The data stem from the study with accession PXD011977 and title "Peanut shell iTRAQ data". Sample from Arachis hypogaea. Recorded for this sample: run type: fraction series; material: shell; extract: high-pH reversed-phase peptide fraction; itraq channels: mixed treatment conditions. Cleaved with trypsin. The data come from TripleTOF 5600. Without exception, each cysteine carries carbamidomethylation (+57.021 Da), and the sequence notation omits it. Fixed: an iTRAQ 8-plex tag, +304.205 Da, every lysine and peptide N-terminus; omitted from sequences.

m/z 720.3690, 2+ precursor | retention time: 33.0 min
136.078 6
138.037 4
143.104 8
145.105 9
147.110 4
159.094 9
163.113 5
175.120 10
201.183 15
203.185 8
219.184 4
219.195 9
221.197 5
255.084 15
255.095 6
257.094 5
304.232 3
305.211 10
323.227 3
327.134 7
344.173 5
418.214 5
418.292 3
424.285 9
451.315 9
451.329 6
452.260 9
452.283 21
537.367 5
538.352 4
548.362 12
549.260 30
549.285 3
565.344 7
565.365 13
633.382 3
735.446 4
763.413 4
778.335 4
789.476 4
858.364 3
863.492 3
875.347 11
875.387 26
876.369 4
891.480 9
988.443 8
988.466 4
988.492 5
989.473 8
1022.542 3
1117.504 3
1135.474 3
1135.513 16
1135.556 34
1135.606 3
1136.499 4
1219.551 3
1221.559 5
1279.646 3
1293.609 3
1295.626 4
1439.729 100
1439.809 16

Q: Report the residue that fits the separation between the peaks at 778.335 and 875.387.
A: The residue matching the gap of 97.052 is proline (P), residue mass 97.053.

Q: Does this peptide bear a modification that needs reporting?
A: No modifications to list.

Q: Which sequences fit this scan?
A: FLPNDMGWR
How sure: 99%

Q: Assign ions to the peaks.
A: 549.260 -> y4 | 875.387 -> y7 | 452.283 -> b1 | 565.365 -> b2 | 305.211 -> cleaved tag | 175.120 -> y1 | 424.285 -> a1 | 159.094 -> imm W | 891.480 -> b5 | 418.214 -> y3 | 537.367 -> a2 | 344.173 -> y2-NH3 | 988.466 -> y8 | 778.335 -> y6 | 863.492 -> a5 | 1022.542 -> b6 | 858.364 -> y7-NH3

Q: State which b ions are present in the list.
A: b1, b2, b5 and b6.